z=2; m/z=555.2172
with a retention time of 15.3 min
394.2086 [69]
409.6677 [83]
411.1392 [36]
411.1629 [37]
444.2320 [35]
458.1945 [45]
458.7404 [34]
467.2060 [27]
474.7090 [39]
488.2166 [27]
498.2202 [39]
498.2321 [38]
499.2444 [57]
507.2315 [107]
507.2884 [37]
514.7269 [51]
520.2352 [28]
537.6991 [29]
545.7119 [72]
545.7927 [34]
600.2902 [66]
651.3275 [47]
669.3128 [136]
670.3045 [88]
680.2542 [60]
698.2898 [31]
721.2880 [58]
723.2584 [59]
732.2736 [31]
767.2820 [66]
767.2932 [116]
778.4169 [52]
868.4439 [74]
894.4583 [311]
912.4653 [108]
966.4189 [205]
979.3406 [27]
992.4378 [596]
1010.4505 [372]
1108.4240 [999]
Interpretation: HDGTSNS(+79.97)PSK 35%; else HDGTS(+79.97)NSPSK 15%; else HDGTSNSPS(+79.97)K 5%; else another sequence or form 45%
Neutral mass: 1108.420 Da
What each peak is (first sequence): b4 at 411.1629

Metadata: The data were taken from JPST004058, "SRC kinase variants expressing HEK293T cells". The sample originates from Homo sapiens. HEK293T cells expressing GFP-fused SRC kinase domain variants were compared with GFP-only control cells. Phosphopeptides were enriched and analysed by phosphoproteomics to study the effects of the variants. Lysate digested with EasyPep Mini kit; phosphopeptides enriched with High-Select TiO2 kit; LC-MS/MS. Protease for the digest: trypsin.